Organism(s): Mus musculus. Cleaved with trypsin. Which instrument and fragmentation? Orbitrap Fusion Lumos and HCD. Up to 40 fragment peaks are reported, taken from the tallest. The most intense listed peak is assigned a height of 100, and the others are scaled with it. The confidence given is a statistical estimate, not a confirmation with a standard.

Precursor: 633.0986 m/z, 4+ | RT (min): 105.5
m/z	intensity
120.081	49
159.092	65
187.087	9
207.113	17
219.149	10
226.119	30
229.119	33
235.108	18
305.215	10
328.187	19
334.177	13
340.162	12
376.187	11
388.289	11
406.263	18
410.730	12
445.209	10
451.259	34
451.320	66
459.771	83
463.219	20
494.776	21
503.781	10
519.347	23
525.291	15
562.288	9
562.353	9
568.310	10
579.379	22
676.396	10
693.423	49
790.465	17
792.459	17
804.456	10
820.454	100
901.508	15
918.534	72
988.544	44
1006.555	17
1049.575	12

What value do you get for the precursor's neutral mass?
Taking the proton mass 1.00728 off the m/z and then multiplying by 4 gives 2528.365 Da.

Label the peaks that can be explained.
- y1 +K(tmtpro), 451.32
- y2 +Q, 579.38
- y3 +N, 693.42
- y5 +PQ, 918.53
- y5^2, 459.77
- y6 +M, 1049.58
- y6^2, 525.29
- b1 +(tmtpro)-T, 406.26
- b2 +I, 519.35
- b4 +DW, 820.45
- b6 +VS, 1006.56
- y2-NH3, 562.35
- y3-NH3, 676.40
- y4-NH3, 804.46
- y5-NH3^2, 451.26
- b5-H2O, 901.51
- b6-H2O, 988.54
- a4, 792.46
- int. SF-CO, 207.11
- int. PQ, 226.12
- int. ID, 229.12
- int. SF, 235.11
- int. VEV, 328.19
- int. VSF, 334.18
- int. PQN, 340.16
- int. FVE, 376.19
- int. SFVE, 463.22
- immonium F, 120.08
- immonium W, 159.09
- tag ion, 305.22

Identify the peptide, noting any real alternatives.
* (tmtpro)-TIDWVSFVEVMPQNQK(tmtpro) (99%)

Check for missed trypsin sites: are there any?
There are none.

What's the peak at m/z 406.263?
For m/z 406.263, the assignment is b1: the first residue (T), charge 1+.